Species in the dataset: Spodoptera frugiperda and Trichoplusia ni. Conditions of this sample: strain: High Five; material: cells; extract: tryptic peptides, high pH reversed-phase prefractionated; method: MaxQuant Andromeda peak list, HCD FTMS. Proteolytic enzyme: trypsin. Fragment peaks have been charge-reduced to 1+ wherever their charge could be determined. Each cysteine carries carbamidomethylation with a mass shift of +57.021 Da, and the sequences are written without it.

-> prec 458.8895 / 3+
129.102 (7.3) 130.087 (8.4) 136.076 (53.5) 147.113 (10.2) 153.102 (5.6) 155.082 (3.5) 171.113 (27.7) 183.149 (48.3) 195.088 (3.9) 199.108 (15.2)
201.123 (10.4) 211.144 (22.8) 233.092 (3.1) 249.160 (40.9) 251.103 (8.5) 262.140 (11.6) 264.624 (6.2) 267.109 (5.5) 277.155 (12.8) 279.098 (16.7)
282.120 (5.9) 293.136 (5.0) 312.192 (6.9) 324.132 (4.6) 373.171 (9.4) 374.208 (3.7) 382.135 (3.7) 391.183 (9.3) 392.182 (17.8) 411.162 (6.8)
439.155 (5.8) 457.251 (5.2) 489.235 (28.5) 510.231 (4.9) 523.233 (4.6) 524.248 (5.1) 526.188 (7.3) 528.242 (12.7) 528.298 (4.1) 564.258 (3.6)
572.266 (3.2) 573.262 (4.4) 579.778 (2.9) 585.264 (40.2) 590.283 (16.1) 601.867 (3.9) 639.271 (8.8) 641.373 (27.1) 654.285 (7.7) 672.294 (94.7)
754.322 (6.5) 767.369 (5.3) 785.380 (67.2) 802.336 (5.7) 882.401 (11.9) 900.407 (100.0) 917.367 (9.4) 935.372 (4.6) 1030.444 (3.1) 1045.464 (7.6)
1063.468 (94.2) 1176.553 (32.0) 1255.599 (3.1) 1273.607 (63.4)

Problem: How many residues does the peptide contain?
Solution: Its length is 12 residues.

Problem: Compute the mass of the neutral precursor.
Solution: That works out to 1373.647 Da: (m/z − 1.00728) × 3.

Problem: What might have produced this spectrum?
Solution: TPLYDLSGHEDK
How sure: secure
Alternatives: none

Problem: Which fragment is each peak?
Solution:
  129.102 y1-H2O
  130.087 y1-NH3
  136.076 Y immonium
  147.113 y1
  171.113 a2
  183.149 int PL-CO
  195.088 int GH
  199.108 b2
  201.123 int LS
  211.144 int PL
  249.160 int LY-CO
  251.103 int YD-CO
  262.140 y2
  264.624 y4²⁺
  267.109 int HE
  277.155 int LY
  279.098 int YD
  282.120 int SGH
  293.136 y5²⁺
  312.192 b3
  324.132 int GHE
  373.171 y3-H2O
  374.208 int PLY
  382.135 int HED
  391.183 y3
  392.182 int LYD
  411.162 int SGHE
  439.155 int GHED
  489.235 int PLYD
  510.231 y4-H2O
  523.233 y9-H2O²⁺
  528.242 y4
  572.266 b5-H2O
  579.778 y10-H2O²⁺
  585.264 y5
  590.283 b5
  654.285 y6-H2O
  672.294 y6
  767.369 y7-H2O
  785.380 y7
  882.401 y8-H2O
  900.407 y8
  1045.464 y9-H2O
  1063.468 y9
  1176.553 y10
  1255.599 y11-H2O
  1273.607 y11

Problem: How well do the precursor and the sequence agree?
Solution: By calculation the m/z is 458.8894, which means an error of +0.3 ppm.

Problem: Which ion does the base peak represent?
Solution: m/z 900.407 is assigned as y8, that is, the last 8 residues (DLSGHEDK), charge 1+.

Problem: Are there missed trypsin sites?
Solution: Zero missed sites.

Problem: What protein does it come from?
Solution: Ribosome biogenesis protein WDR12 homolog (LOC118269166, A0A9R0D4N2, Spodoptera frugiperda), residues 376 to 387 (not unique: other genes encoding it, 2).